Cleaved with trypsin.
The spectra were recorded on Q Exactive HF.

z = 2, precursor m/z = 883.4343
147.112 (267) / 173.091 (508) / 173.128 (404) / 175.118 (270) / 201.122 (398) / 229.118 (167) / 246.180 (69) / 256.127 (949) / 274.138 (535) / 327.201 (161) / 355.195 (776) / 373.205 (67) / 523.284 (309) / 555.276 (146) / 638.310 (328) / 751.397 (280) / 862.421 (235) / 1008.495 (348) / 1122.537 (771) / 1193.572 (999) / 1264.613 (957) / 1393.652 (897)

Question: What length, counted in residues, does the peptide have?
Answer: 16 residues.

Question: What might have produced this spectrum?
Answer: TATVEAANEQLDNYVK
Estimated probability: 0.99

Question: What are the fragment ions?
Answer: 147.11 is y1, 173.09 is b2, 173.13 is internal-TV-CO, 201.12 is internal-TV, 229.12 is internal-VE, 246.18 is y2, 256.13 is b3-H2O, 274.14 is b3, 355.20 is b4-H2O, 373.21 is b4, 523.28 is y4, 555.28 is b6-H2O, 638.31 is y5, 751.40 is y6, 862.42 is y7-NH3, 1008.50 is y8, 1122.54 is y9, 1193.57 is y10, 1264.61 is y11, 1393.65 is y12

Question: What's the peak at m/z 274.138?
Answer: m/z 274.138 is assigned as b3, that is, the first 3 residues (TAT), charge 1+.

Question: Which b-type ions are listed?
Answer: b2, b3 and b4.

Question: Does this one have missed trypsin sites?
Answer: Count: 0.

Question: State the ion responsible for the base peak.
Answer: The annotation at m/z 1193.572 is y10, which stands for the last 10 residues (ANEQLDNYVK), charge 1+.